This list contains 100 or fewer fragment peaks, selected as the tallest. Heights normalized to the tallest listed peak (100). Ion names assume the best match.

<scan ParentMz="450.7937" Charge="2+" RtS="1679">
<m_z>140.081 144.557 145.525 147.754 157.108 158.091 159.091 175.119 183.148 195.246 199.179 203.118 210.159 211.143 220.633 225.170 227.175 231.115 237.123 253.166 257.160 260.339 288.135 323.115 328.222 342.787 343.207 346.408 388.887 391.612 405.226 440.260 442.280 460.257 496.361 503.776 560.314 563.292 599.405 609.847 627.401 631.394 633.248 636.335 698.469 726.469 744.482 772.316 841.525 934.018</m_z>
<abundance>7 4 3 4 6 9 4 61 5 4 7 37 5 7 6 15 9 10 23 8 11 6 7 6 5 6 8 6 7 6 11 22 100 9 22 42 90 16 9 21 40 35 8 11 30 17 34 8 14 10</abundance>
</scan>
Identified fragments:
175.119 → y1 +R
405.226 → y3 +MV
631.394 → y5 +LL
744.482 → y6 +L
496.361 → b4
627.401 → b5 +M
726.469 → b6 +V
157.108 → y1-H2O
158.091 → y1-NH3
257.160 → y2-NH3
253.166 → b2-NH3
599.405 → a5
442.280 → prec-NH3^2
199.179 → int. LL-CO
227.175 → int. LL
231.115 → int. MV
Candidates, best first:
* RLLLMVR	99%
Molecular formula: C40H77N13O8S | Backbone bonds with an ion: 5 of 6 | Measured neutral mass: 899.573 Da | Residues whose order the peaks leave open: none

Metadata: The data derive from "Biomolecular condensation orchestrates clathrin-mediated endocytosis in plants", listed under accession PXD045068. Species: Arabidopsis thaliana. Recorded for this sample: strain: PSB-D; material: cell suspension culture. Digestion: trypsin. Instrument | Q Exactive.